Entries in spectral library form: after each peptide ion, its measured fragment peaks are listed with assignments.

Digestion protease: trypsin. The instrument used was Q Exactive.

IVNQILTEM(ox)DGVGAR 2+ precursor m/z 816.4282
• 157.098: 0.071 = int(GV)
• 158.093: 0.057 = y1-NH3
• 173.129: 0.048
• 175.107: 0.050
• 175.120: 0.274 = y1
• 185.092: 0.104
• 185.165: 0.452 = a2
• 187.144: 0.076 = int(LT-CO)
• 197.129: 0.055 = int(LT-H2O)
• 199.180: 0.064 = int(IL-CO)
• 200.140: 0.049
• 201.087: 0.056
• 201.124: 0.087
• 203.103: 0.059
• 210.025: 0.056
• 213.160: 0.392 = b2
• 214.119: 0.095 = int(VN)
• 214.157: 0.057 = int(QI-CO)
• 215.139: 0.117 = int(LT)
• 226.083: 0.194
• 226.119: 0.046
• 227.175: 0.056 = int(IL)
• 228.135: 0.068 = int(VGA)
• 229.119: 0.061
• 233.164: 0.076
• 242.150: 0.077 = int(QI)
• 243.109: 0.831 = int(NQ)
• 246.156: 0.060 = y2
• 258.146: 0.048
• 261.159: 0.052
• 270.182: 0.081
• 289.162: 0.047
• 294.146: 0.057
• 294.182: 0.059
• 301.118: 0.053
• 303.178: 0.222 = y3
• 311.172: 0.071
• 327.203: 0.254 = b3
• 328.198: 0.065
• 332.162: 0.132
• 339.168: 0.087
• 342.178: 0.232 = int(VNQ)
• 344.229: 0.241
• 350.172: 0.044
• 356.194: 0.429 = int(NQI)
• 370.171: 0.065
• 393.214: 0.056
• 410.240: 0.082
• 438.239: 0.096 = b4-NH3
• 452.253: 0.075
• 455.262: 0.451 = b4
• 459.269: 0.631 = y5
• 469.280: 0.122 = int(NQIL)
• 523.324: 0.088
• 534.292: 0.079
• 540.353: 0.055 = a5
• 551.320: 0.063 = b5-NH3
• 568.348: 0.148 = b5
• 574.297: 0.097 = y6
• 657.335: 0.115 = y7-CH4SO
• 672.345: 0.116
• 689.893: 0.253
• 705.879: 0.060
• 721.337: 0.169 = y7
• 721.894: 0.315
• 747.370: 0.043
• 752.433: 0.190
• 757.355: 0.049
• 784.409: 0.044
• 784.918: 0.049
• 786.376: 0.122 = y8-CH4SO
• 820.365: 0.046
• 832.367: 0.047 = y8-H2O
• 850.373: 0.237 = y8
• 880.377: 0.053
• 887.423: 0.412 = y9-CH4SO
• 951.422: 0.709 = y9
• 957.472: 0.073
• 959.422: 0.065
• 982.495: 0.058
• 1000.508: 0.846 = y10-CH4SO
• 1005.444: 0.061
• 1046.501: 0.086 = y10-H2O
• 1064.506: 1.000 = y10
• 1074.473: 0.067
• 1113.593: 0.298 = y11-CH4SO
• 1159.584: 0.046 = y11-H2O
• 1177.591: 0.336 = y11
• 1224.620: 0.055
• 1241.653: 0.104 = y12-CH4SO
• 1242.664: 0.128 = y12-CH4SO 13C
• 1243.643: 0.043
• 1263.534: 0.058
• 1287.597: 0.091
• 1288.601: 0.100
• 1305.639: 0.088 = y12
• 1355.694: 0.148 = y13-CH4SO
• 1419.689: 0.140 = y13
• 1490.735: 0.147
• 1529.740: 0.047
Reliability: firm, 99%